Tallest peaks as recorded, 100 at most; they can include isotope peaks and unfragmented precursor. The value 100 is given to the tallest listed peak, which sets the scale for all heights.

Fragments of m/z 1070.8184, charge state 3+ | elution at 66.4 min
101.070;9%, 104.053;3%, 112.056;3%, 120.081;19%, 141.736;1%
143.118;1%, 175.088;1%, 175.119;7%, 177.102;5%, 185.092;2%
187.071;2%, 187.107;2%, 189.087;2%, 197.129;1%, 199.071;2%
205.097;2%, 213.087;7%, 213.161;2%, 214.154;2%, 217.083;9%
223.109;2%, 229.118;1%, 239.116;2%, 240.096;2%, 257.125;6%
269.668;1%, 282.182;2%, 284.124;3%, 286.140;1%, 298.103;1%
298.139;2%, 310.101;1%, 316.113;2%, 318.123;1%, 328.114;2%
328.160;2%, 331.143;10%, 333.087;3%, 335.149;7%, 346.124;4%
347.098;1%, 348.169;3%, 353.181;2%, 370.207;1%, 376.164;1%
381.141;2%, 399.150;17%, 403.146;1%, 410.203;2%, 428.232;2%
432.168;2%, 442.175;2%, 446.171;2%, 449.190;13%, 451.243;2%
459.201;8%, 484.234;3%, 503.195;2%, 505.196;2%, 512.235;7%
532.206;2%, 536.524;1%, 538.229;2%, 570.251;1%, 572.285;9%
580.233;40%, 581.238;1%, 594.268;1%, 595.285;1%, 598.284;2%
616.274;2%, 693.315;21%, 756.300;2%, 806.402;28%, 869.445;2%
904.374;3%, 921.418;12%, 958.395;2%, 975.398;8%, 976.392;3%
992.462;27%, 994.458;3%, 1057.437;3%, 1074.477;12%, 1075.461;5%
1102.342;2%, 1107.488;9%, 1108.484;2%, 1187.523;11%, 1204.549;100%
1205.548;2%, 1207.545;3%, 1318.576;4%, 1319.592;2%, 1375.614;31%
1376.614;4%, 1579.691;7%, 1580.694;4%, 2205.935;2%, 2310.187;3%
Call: MAQQLGC[Carbamidomethyl]DAVIVSEEGFGNPDADLIMNC[Carbamidomethyl]R
Conf.: 99%
Mods: carbamidomethylation on C7 and carbamidomethylation on C28 | Formula: C132H212N38O47S4 | Explained intensity: 86% | Cleavages seen: 19 of 28 | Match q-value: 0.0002 | Source protein: Glycine reductase complex proprotein GrdE2 (grdE-2, S6A1E5) | Protein positions: 287-315
Matched peaks: {"175.119": "y1", "335.149": "y2", "449.190": "y3", "580.233": "y4", "693.315": "y5", "806.402": "y6", "921.418": "y7", "992.462": "y8", "1107.488": "y9", "1204.549": "y10", "1318.576": "y11", "1375.614": "y12", "1579.691": "y14", "331.143": "b3", "459.201": "b4", "572.285": "b5", "904.374": "b8", "975.398": "b9", "1074.477": "b10", "318.123": "y2-NH3", "432.168": "y3-NH3", "1187.523": "y10-NH3", "594.268": "y10-NH3++", "442.175": "b4-NH3", "1057.437": "b10-NH3", "175.088": "a2", "177.102": "internal GF-CO", "185.092": "internal PD-CO", "187.071": "internal DA", "187.107": "internal VS", "189.087": "internal SE-CO", "199.071": "internal SE-H2O", "205.097": "internal GF", "213.087": "internal PD", "213.161": "internal VI", "217.083": "internal SE", "229.118": "internal DL", "257.125": "internal QQ", "284.124": "internal PDA", "286.140": "internal DAV", "298.103": "internal EEG-H2O", "316.113": "internal EEG", "328.114": "internal SEE-H2O", "328.160": "internal AQQ", "333.087": "internal GC[Carbamidomethyl]D", "346.124": "internal SEE", "347.098": "internal C[Carbamidomethyl]DA", "370.207": "internal QQL", "399.150": "internal PDAD", "403.146": "internal SEEG", "446.171": "internal LGC[Carbamidomethyl]D", "512.235": "internal PDADL", "101.070": "immonium Q", "104.053": "immonium M", "120.081": "immonium F", "581.238": "y4 isotope", "1108.484": "y9 isotope", "1205.548": "y10 isotope", "1376.614": "y12 isotope", "1580.694": "y14 isotope"}

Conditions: The sample: organism: Treponema pedis; material: cell pellet. The protease here was trypsin. The spectra were recorded on Q Exactive.